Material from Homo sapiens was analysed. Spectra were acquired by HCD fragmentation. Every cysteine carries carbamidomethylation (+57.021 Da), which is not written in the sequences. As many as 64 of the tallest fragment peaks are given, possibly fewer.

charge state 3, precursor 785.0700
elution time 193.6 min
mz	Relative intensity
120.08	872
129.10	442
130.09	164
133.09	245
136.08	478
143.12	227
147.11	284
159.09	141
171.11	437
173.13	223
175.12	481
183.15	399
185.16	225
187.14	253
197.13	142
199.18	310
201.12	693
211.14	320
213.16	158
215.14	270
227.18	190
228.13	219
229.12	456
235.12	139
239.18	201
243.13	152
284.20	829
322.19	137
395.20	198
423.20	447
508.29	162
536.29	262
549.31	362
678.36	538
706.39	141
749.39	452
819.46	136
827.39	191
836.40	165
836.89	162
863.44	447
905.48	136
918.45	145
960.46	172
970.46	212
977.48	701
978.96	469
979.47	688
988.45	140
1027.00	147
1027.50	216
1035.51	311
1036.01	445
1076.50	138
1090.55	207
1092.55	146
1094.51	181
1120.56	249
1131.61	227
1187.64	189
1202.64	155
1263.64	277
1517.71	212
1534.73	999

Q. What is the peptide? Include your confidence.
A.
* LGLLGEVHPSEMINNAENLFR (99%)

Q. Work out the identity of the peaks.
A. [(120.08, "F immonium"), (143.12, "a_2"), (171.11, "b_2"), (175.12, "y_1"), (199.18, "internal LL-CO"), (201.12, "internal EV-CO"), (227.18, "internal LL"), (228.13, "internal IN"), (229.12, "internal EV"), (284.20, "b_3"), (322.19, "y_2"), (423.20, "internal GEVH"), (549.31, "y_4"), (678.36, "y_5"), (749.39, "y_6"), (819.46, "b_8"), (827.39, "y_14-H2O++"), (836.40, "y_14++"), (863.44, "y_7"), (960.46, "y_8-NH3"), (970.46, "y_17-NH3++"), (977.48, "y_8"), (978.96, "y_17++"), (979.47, "y_17++ 13C"), (1027.00, "y_18-NH3++"), (1027.50, "y_18-NH3++ 13C"), (1035.51, "y_18++"), (1036.01, "y_18++ 13C"), (1120.56, "y_20++"), (1263.64, "b_12"), (1517.71, "y_13-NH3"), (1534.73, "y_13")]

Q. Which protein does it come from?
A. DNA-dependent protein kinase catalytic subunit (PRKDC, P78527), residues 178 to 198.

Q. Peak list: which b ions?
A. b2, b3, b8 and b12.

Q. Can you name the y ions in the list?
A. y1, y2, y4, y5, y6, y7, y8, y13, y14, y17, y18 and y20.

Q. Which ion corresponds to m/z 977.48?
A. The peak at m/z 977.48 belongs to y_8, i.e. the last 8 residues (NNAENLFR), charge 1+.